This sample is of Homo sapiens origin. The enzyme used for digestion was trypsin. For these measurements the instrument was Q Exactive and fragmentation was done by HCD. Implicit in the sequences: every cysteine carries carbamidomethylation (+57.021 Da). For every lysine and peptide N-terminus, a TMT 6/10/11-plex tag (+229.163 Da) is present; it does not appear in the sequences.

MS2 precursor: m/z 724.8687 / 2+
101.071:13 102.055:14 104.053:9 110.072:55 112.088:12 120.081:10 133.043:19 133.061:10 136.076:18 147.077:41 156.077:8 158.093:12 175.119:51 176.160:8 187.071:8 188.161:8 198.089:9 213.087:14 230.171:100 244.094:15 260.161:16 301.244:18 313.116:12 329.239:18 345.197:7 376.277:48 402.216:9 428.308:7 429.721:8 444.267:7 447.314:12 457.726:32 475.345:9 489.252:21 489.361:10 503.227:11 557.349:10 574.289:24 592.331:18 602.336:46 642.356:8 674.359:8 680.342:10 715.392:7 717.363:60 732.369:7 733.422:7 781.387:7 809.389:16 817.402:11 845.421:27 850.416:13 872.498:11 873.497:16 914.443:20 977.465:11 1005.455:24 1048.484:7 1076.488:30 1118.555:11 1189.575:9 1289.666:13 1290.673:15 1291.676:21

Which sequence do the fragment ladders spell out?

The precursor has m/z 724.8687 and charge 2+, which gives a neutral mass of 1447.723 Da.

y series from the C-terminal end, starting value H2O + H+ (19.018):
y1 147.077: +128.059 = Q
y2 260.161: +113.084 = L/I
y? 732.369: +472.208 = a gap of unknown composition
Mass difference, last y ion to MH+: 716.36 = a gap of unknown composition

b ladder as read from the N-terminus, with a proton (1.007) as the base:
b2 402.216: +401.209 = a mass that would fit D + G, after taking off the terminal +229.16
b3 489.252: +87.036 = S
b4 602.336: +113.084 = L/I
b5 717.363: +115.027 = D
b6 845.421: +128.058 = Q
b7 1005.455: +160.034 = C(+57.02)
b8 1076.488: +71.033 = A
b9 1189.575: +113.087 = L/I
MH+ minus water minus the last b ion: 241.14 = a mass that would fit L/I + Q

From these steps alone: <401.209>SLDQCALLQ. L = Leu or Ile.

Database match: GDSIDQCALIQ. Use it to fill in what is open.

Gap 401.209 -> (+229.16)-GD (401.211)
Calculated mass 1447.718 Da; observed 1447.723 Da.

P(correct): 99%
Matched peaks:
| m/z | ion |
|---|---|
| 101.071 | Imm-Q |
| 133.043 | Imm-C(cam) |
| 147.077 | y1 |
| 230.171 | whole tag |
| 260.161 | y2 |
| 402.216 | b2 |
| 489.252 | b3 |
| 602.336 | b4 |
| 717.363 | b5 |
| 732.369 | y6 |
| 845.421 | b6 |
| 1005.455 | b7 |
| 1076.488 | b8 |
| 1189.575 | b9 |